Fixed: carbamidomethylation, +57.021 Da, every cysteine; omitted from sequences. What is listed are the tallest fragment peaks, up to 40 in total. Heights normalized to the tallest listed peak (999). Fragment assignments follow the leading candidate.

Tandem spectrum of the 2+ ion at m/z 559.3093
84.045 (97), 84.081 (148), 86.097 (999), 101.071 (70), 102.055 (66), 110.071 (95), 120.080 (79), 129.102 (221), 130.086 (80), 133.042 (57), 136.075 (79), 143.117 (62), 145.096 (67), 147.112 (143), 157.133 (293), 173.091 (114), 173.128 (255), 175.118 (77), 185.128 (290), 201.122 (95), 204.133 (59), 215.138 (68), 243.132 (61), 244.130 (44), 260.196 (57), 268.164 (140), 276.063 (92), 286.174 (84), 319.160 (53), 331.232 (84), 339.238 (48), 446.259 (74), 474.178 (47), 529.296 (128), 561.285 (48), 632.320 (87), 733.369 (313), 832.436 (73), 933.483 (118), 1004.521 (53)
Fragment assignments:
  147.112 y1
  260.196 y2
  331.232 y3
  446.259 y4
  561.285 y5
  632.320 y6
  733.369 y7
  832.436 y8
  933.483 y9
  1004.521 y10
  185.128 b2
  286.174 b3
  129.102 y1-18
  130.086 y1-17
  268.164 b3-18
  157.133 a2
  145.096 internal-AT-28
  173.091 internal-AT
  173.128 internal-TV-28
  201.122 internal-TV
  84.081 immonium K-17
  86.097 immonium L/I
Top candidate: IATVTADDALK
Reliability: very strong, 99%
Mods: none | Calculated monoisotopic mass: 1116.6027 Da | Precursor error: +1.2 ppm | Explained intensity: 75%

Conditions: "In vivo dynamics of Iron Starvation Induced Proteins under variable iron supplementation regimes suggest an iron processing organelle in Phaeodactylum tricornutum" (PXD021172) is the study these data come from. Sample: Phaeodactylum tricornutum. The sample: material: cells. Proteins were cut into peptides with trypsin. Recorded on Q Exactive Plus.